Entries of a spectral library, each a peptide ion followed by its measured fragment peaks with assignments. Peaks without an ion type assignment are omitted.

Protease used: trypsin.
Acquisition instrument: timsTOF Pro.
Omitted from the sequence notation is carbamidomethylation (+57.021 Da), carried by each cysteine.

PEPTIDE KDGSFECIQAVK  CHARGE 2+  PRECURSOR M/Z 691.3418
246.180 2 y2
317.216 5 y3
402.179 2 internal CIQ
412.664 2 b7 2+
445.276 1 y4
524.231 2 b9-H2O 2+
558.359 2 y5
664.289 3 b6
718.396 2 y6
806.309 3 b7-H2O
824.327 3 b7
847.429 5 y7
1136.503 3 b10
1235.567 2 b11
1253.579 6 y11
1381.676 100 precursor
Match confidence: confident, 99%

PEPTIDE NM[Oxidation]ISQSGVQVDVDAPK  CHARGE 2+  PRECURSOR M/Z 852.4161
262.084 29 b2
375.166 25 b3
444.189 15 b4-H2O
462.200 25 b4
644.322 29 y6
659.277 16 b6-H2O
677.288 12 b6
743.390 30 y7
833.387 25 b8
871.453 34 y8
970.516 16 y9
1027.542 42 y10
1114.574 42 y11
1242.625 19 y12
1329.665 47 y13
1442.745 12 y14
1703.829 100 precursor
Match confidence: confident, 99%

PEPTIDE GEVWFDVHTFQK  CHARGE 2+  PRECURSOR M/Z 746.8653
472.216 27 b4
523.285 31 y4
660.343 41 y5
759.414 31 y6
874.437 69 y7
1021.511 100 y8
1190.563 39 y9-NH3
1207.586 70 y9
Match confidence: confident, 99%

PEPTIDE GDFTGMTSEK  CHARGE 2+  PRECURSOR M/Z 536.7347
302.114 5 b3-H2O
363.191 5 y3
403.168 5 b4-H2O
446.219 9 y4-H2O
460.183 5 b5-H2O
464.232 24 y4
478.193 10 b5
595.271 39 y5
652.293 100 y6
753.345 67 y7
882.403 17 y8-H2O
900.415 16 y8
Match confidence: confident, 99%